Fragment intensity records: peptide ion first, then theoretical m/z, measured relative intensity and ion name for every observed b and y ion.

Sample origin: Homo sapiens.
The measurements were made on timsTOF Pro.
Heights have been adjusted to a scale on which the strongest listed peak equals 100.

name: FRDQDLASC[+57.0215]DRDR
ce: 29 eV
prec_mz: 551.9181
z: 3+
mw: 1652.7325
No.;Peak m/z;Relative intensity;label
1;223.627;48;y3²⁺
2;290.146;29;y2
3;404.672;14;y6²⁺
4;419.204;16;b3
5;446.247;42;y3
6;496.733;33;y8²⁺
7;547.262;27;b4
8;554.246;19;y9²⁺
9;561.274;23;y4
10;618.275;25;y10²⁺
11;662.289;100;b5
12;675.789;31;y11²⁺
13;740.318;65;b12²⁺
14;775.373;26;b6
15;846.410;21;b7
16;1208.500;26;b10
END

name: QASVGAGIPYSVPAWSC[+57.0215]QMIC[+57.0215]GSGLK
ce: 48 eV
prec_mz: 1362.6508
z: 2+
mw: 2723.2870
No.;Peak m/z;Relative intensity;label
1;386.203;30;b4
2;404.250;26;y4
3;443.225;100;b5
4;461.272;12;y5
5;514.262;46;b6
6;571.283;55;b7
7;621.302;87;y6
8;684.367;60;b8
9;734.387;12;y7
10;944.484;13;b10
11;1130.584;29;b12
12;1240.548;46;y11
13;1426.628;12;y12
14;1594.717;26;y14
END

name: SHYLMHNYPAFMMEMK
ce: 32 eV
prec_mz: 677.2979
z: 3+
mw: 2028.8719
No.;Peak m/z;Relative intensity;label
1;225.098;31;b2
2;278.153;23;y2
3;385.176;28;b6²⁺
4;388.162;35;b3
5;407.196;17;y3
6;442.198;100;b7²⁺
7;492.721;17;y8²⁺
8;501.246;38;b4
9;523.729;37;b8²⁺
10;538.236;54;y4
11;572.256;3;b9²⁺
12;607.774;16;b10²⁺
13;631.274;7;y10²⁺
14;632.286;20;b5
15;669.277;21;y5
16;681.308;17;b11²⁺
17;699.804;23;y11²⁺
18;769.345;30;b6
19;812.349;20;b13²⁺
20;816.345;24;y6
21;821.866;16;y13²⁺
22;883.388;23;b7
23;887.382;7;y7
24;903.398;33;y14²⁺
25;971.927;9;y15²⁺
26;984.435;36;y8
27;1046.451;14;b8
28;1147.498;19;y9
29;1398.600;7;y11
END

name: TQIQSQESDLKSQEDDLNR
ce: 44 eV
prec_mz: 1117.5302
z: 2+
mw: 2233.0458
No.;Peak m/z;Relative intensity;label
1;402.246;100;y3
2;517.273;90;y4
3;632.300;62;y5
4;976.433;17;y8
5;1017.448;43;b9
END

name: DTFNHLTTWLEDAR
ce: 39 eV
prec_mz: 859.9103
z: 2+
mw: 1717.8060
No.;Peak m/z;Relative intensity;label
1;217.082;71;b2
2;246.156;64;y2
3;361.183;31;y3
4;364.150;17;b3
5;478.193;51;b4
6;490.226;59;y4
7;603.310;47;y5
8;615.252;64;b5
9;728.336;19;b6
10;789.389;25;y6
11;829.384;56;b7
12;890.437;22;y7
13;991.484;70;y8
14;1104.568;100;y9
15;1229.595;14;b10
16;1241.627;20;y10
17;1473.664;21;b12
18;1544.702;9;b13
END

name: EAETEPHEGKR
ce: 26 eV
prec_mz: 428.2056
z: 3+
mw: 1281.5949
No.;Peak m/z;Relative intensity;label
1;313.672;52;y5²⁺
2;360.235;25;y3
3;362.198;100;y6²⁺
4;426.720;35;y7²⁺
5;431.177;10;b4
6;477.244;13;y8²⁺
7;489.278;67;y4
8;541.765;64;y9²⁺
9;626.337;54;y5
10;723.390;45;y6
11;852.432;25;y7
12;953.480;5;y8
13;1082.522;17;y9
END

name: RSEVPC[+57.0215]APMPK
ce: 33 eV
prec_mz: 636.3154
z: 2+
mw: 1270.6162
No.;Peak m/z;Relative intensity;label
1;244.166;75;y2
2;472.251;85;b4
3;472.259;88;y4
4;729.335;51;b6
5;800.372;60;b7
6;800.379;100;y7
7;1028.465;71;b9
8;1028.490;56;y9
9;1125.518;53;b10
END

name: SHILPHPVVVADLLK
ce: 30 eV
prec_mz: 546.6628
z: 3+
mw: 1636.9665
No.;Peak m/z;Relative intensity;label
1;225.098;100;b2
2;260.197;93;y2
3;338.182;50;b3
4;343.193;35;b6²⁺
5;373.281;8;y3
6;391.719;33;b7²⁺
7;441.253;23;b8²⁺
8;451.266;82;b4
9;477.305;55;y9²⁺
10;488.308;7;y4
11;490.787;36;b9²⁺
12;540.322;27;b10²⁺
13;545.835;41;y10²⁺
14;548.319;40;b5
15;559.345;16;y5
16;575.840;30;b11²⁺
17;594.361;28;y11²⁺
18;633.354;59;b12²⁺
19;650.903;66;y12²⁺
20;658.413;27;y6
21;685.378;38;b6
22;689.896;54;b13²⁺
23;707.445;7;y13²⁺
24;746.438;23;b14²⁺
25;757.482;55;y7
26;856.550;8;y8
27;881.499;29;b8
28;953.603;56;y9
29;1090.662;7;y10
30;1265.700;8;b12
END

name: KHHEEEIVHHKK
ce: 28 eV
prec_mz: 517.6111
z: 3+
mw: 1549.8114
No.;Peak m/z;Relative intensity;label
1;266.161;78;b2
2;275.208;63;y2
3;324.701;88;y5²⁺
4;381.243;75;y6²⁺
5;403.220;67;b3
6;412.267;68;y3
7;452.220;13;b7²⁺
8;501.754;61;b8²⁺
9;532.263;86;b4
10;549.326;100;y4
11;570.283;72;b9²⁺
12;638.813;42;b10²⁺
13;643.336;91;y10²⁺
14;648.394;59;y5
15;661.305;39;b5
16;711.865;28;y11²⁺
17;761.478;54;y6
18;790.348;17;b6
19;890.521;13;y7
20;903.432;36;b7
21;1002.500;51;b8
22;1019.563;62;y8
23;1139.559;14;b9
24;1285.665;26;y10
END

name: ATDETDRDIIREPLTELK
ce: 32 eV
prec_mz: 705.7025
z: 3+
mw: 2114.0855
No.;Peak m/z;Relative intensity;label
1;260.197;20;y2
2;389.239;36;y3
3;490.287;33;y4
4;518.209;13;b5
5;549.830;26;y9²⁺
6;603.371;5;y5
7;606.372;41;y10²⁺
8;633.236;21;b6
9;643.820;77;b11²⁺
10;700.424;12;y6
11;708.342;28;b12²⁺
12;741.936;23;y12²⁺
13;756.868;34;b13²⁺
14;813.410;27;b14²⁺
15;829.467;14;y7
16;863.934;38;b15²⁺
17;904.364;20;b8
18;914.494;33;y15²⁺
19;928.455;100;b16²⁺
20;972.008;22;y16²⁺
21;984.997;43;b17²⁺
22;1022.531;22;y17²⁺
23;1130.532;5;b10
END

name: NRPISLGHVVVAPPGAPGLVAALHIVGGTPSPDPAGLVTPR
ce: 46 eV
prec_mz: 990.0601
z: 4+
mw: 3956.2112
No.;Peak m/z;Relative intensity;label
1;357.219;13;y7²⁺
2;373.219;5;y3
3;405.745;26;y8²⁺
4;438.246;93;b8²⁺
5;481.288;23;b4
6;487.780;100;b9²⁺
7;537.314;43;b10²⁺
8;568.320;18;b5
9;586.849;40;b11²⁺
10;603.828;27;y12²⁺
11;622.367;45;b12²⁺
12;654.351;11;y13²⁺
13;738.426;27;b7
14;783.449;27;b16²⁺
15;810.483;12;y8
16;875.485;13;b8
17;917.028;18;b19²⁺
18;1022.563;17;y10
19;1037.600;17;b22²⁺
20;1073.621;4;b10
21;1162.671;17;b24²⁺
22;1196.671;5;y25²⁺
23;1206.648;5;y12
24;1232.190;4;y26²⁺
25;1243.727;12;b12
26;1260.700;20;y27²⁺
27;1309.227;18;y28²⁺
28;1357.753;21;y29²⁺
29;1393.272;5;y30²⁺
30;1421.738;4;y15
31;1442.806;8;y31²⁺
32;1520.807;9;y16
END